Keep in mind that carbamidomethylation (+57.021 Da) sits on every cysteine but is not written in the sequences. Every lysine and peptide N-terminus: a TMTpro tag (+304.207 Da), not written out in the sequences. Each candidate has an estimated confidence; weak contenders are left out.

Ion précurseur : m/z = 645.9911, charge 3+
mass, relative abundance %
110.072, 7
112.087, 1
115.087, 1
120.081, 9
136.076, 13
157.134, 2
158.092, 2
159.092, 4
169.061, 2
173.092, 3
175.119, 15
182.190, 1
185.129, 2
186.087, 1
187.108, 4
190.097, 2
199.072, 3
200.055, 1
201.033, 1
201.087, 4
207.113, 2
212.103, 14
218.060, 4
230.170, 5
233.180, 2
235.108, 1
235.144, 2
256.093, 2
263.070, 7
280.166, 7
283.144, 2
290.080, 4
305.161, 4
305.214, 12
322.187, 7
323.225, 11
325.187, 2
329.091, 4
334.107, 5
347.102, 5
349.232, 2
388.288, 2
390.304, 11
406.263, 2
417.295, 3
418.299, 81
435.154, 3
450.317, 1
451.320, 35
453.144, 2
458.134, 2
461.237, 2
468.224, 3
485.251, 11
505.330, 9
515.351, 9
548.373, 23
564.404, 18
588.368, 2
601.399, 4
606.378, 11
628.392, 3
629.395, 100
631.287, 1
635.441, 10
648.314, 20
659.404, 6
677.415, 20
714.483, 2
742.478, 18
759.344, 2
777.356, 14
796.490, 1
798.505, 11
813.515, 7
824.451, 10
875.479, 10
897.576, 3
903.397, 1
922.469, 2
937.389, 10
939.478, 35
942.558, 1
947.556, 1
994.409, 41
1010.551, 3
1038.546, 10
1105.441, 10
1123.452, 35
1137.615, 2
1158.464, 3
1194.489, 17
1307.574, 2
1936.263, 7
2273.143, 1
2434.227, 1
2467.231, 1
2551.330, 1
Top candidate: IPNLAEGCEYYFR, 99%
PTMs: only the fixed ones
Monoisotopic mass: 1934.9521 Da
Explained intensity: 61%
Cleavages seen: 12 of 12
Protein match: Titin (TTN, A0A9F5I8Y1)
Precursor neutral mass: 1934.951 Da
Annotated peaks: imm(R-17) at 112.087; imm(F) at 120.081; imm(Y) at 136.076; internal LA-28 at 157.134; y1-17 at 158.092; internal AE-28 at 173.092; y1 at 175.119; internal LA at 185.129; internal AE at 201.087; internal PN at 212.103; internal GC at 218.060; internal CE at 290.080; y2-17 at 305.161; whole tag at 305.214; y2 at 322.187; internal PNL at 325.187; internal EGC-18 at 329.091; internal EGC at 347.102; a1 at 390.304; b1 at 418.299; internal CEY at 453.144; y3-17 at 468.224; y3 at 485.251; b2 at 515.351; a3 at 601.399; b3 at 629.395; y4-17 at 631.287; y4 at 648.314; a4 at 714.483; b4 at 742.478; y5-18 at 759.344; y5 at 777.356; b5-17 at 796.490; b5 at 813.515; y6 at 937.389; b6 at 942.558; y7 at 994.409; y8-18 at 1105.441; y8 at 1123.452; y9 at 1194.489; y10 at 1307.574

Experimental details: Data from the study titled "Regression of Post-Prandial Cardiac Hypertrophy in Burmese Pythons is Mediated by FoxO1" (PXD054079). Species: Python bivittatus. The study asks how post-prandial cardiac hypertrophy in Burmese pythons regresses during fasting after a meal. Python ventricular tissue from several feeding timepoints (2 pythons per timepoint, 2 preparations per ventricle) was profiled by TMT-based proteomics alongside transcriptomics, and FoxO1 function was tested in cultured cardiomyocytes treated with post-fed python plasma. Sample conditions: material: heart ventricle tissue; mixed: pooled feeding timepoints (TMT multiplex). Proteins were cut into peptides with trypsin. The spectra were recorded on Q Exactive HF-X. Where isotope peaks gave a fragment's charge, it was converted to its singly charged m/z.